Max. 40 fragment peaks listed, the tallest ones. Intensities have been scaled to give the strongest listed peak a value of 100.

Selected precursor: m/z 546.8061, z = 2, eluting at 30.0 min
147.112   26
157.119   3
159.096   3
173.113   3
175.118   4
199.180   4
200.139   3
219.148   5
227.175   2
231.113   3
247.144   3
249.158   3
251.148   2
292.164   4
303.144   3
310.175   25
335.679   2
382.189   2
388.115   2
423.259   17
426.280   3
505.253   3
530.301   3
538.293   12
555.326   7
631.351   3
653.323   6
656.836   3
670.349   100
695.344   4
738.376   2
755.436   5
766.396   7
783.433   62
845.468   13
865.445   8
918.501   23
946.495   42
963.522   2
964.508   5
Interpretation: RIGVEDLYK (high)
PTMs: none; Calculated monoisotopic mass: 1091.5975 Da; Error: +0.1 ppm; Share of listed intensity explained: 76%; Bond coverage: 6 of 8; Measured neutral mass: 1091.598 Da
Explained peaks: 147.112 -> y1; 310.175 -> y2; 423.259 -> y3; 766.396 -> y6; 426.280 -> b4; 555.326 -> b5; 670.349 -> b6; 335.679 -> b6++; 783.433 -> b7; 946.495 -> b8; 292.164 -> y2-H2O; 653.323 -> b6-NH3; 755.436 -> a7; 918.501 -> a8

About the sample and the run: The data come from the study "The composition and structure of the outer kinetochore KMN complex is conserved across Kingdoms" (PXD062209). Taxonomy: Arabidopsis thaliana. The sample: material: cell suspension culture; extract: GSrhino affinity purification, on-bead digest. Enzyme: trypsin. Measured on Q Exactive.